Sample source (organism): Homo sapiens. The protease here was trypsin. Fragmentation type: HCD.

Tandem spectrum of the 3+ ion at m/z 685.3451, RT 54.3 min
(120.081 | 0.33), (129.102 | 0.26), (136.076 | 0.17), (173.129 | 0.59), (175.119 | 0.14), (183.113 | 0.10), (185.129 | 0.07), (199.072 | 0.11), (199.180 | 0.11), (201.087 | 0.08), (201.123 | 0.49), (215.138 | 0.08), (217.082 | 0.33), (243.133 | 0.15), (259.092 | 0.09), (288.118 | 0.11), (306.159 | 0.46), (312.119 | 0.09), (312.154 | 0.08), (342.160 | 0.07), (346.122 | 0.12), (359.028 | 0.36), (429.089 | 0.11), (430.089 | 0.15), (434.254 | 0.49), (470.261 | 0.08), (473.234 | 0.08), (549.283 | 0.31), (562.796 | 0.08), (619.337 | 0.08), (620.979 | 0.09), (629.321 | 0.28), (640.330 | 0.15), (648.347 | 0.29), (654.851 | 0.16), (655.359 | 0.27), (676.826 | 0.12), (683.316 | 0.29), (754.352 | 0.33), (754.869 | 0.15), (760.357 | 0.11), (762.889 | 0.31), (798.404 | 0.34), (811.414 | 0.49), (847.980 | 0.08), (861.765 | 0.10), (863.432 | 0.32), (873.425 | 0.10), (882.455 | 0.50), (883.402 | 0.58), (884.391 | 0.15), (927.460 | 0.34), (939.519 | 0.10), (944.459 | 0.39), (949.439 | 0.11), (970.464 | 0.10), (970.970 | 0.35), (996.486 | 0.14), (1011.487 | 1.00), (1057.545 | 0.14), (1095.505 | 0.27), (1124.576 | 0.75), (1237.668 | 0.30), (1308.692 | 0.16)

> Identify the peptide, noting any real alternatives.
LSEEASQ(deam)ALIEAYVDMRK
Confidence in the match: confident
Other possibilities: none close

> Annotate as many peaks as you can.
{"y3": 434.254, "y4": 549.283, "y5": 648.347, "y6": 811.414, "y7": 882.455, "y8": 1011.487, "y9": 1124.576, "y9^2": 562.796, "y10": 1237.668, "y10^2": 619.337, "y11": 1308.692, "y11^2": 654.851, "y13^2": 762.889, "y14^2": 798.404, "y16^2": 927.460, "y17^2": 970.970, "b2": 201.123, "y1-H2O": 129.102, "b2-H2O": 183.113, "b3-H2O": 312.154, "a2": 173.129, "AL internal": 185.129, "SE-H2O internal": 199.072, "EA internal": 201.087, "IE-CO internal": 215.138, "SE internal": 217.082, "IE internal": 243.133, "EE internal": 259.092, "EAS internal": 288.118, "SEE internal": 346.122, "imm. Y": 136.076}

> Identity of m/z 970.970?
The identity of the m/z 970.970 peak is y17^2: the last 17 residues (SEEASQALIEAYVDMRK), charge 2+.